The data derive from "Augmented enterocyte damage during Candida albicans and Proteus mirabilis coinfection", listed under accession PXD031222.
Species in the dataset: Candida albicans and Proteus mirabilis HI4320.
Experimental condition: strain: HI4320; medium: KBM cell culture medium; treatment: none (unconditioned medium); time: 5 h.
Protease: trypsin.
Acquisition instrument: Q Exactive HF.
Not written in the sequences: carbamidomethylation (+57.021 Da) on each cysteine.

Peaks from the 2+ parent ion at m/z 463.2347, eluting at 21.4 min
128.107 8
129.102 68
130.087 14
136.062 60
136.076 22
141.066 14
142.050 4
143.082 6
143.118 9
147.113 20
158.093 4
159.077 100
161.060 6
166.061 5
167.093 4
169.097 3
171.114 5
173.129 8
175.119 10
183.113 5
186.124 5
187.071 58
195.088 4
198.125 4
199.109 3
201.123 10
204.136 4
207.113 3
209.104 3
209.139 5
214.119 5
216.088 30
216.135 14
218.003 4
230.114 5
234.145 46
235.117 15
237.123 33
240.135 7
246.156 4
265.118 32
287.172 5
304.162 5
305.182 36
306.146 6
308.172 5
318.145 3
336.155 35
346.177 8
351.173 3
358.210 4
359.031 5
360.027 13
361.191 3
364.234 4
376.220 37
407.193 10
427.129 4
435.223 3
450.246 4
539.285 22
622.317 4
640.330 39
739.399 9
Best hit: DAVTYAASK - 0.99
Modifications: none
Calculated mass: 924.4553 Da
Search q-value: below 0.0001
From protein: Pyridoxine 5'-phosphate synthase (pdxJ, B4F044)
Protein positions: 177-185
Species: Proteus mirabilis
Precursor neutral mass: 924.455 Da
Assigned peaks:
147.11: y1
234.15: y2
305.18: y3
376.22: y4
539.29: y5
640.33: y6
739.40: y7
187.07: b2
129.10: y1-H2O
130.09: y1-NH3
216.14: y2-H2O
287.17: y3-H2O
358.21: y4-H2O
622.32: y6-H2O
159.08: a2
143.08: int AA
143.12: int AV-CO
171.11: int AV
173.13: int VT-CO
183.11: int VT-H2O
201.12: int VT
230.11: int AAS
237.12: int TY-CO
265.12: int TY
306.15: int YAA
318.15: int TYA-H2O
336.16: int TYA
407.19: int TYAA
435.22: int AVTY
136.08: Imm-Y